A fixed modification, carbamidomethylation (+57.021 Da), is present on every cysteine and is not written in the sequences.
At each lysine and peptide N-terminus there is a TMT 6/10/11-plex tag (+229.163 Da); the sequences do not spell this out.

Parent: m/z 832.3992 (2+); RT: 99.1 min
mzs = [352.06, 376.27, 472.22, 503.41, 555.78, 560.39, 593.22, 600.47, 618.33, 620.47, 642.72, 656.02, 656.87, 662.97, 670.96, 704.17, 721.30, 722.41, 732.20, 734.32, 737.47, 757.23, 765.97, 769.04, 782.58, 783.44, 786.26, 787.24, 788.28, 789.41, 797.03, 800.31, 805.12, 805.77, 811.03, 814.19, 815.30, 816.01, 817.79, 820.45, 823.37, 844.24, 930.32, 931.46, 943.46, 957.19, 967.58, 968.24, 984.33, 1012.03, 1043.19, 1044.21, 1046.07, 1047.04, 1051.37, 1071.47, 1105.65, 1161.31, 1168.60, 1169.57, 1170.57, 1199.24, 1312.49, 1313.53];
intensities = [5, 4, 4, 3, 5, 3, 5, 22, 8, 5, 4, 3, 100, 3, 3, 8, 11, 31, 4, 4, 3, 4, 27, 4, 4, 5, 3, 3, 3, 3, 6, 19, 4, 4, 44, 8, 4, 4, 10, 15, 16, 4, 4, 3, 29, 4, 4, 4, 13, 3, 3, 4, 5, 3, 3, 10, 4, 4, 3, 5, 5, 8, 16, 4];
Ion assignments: 352.06 = y3 +MSD | 593.22 = y5 +QI | 721.30 = y6 +Q | 820.45 = y7 +V | 618.33 = b4 | 943.46 = b7 +PEV | 1071.47 = b8 +Q | 1312.49 = b10 +QI | 704.17 = y6-NH3 | 823.37 = p-H2O++ | 1313.53 = b10 13C
First choice: AMADPEVQQIMSD
Confidence in the match: 99%
Mods: only the fixed ones; Molecular formula: C66[13C]4H115N16[15N]O25S2; Intensity explained: 22%; Cleavages seen: 5 of 12; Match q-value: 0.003; Protein match: Stress-induced-phosphoprotein 1 (STIP1, P31948); Protein's organism: Homo sapiens; Measured neutral mass: 1662.784 Da

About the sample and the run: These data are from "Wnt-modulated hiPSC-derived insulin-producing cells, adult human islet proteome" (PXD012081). Sample species: Homo sapiens. Sample details: run type: fraction series; material: hiPSC-derived pancreatic endocrine cells and adult pancreatic islets (mixed in TMT pool); extract: basic pH reversed-phase peptide fraction. The proteins were cleaved with trypsin. Which instrument and fragmentation? Orbitrap Fusion and CID. Fragment m/z values are accurate only to about 0.5.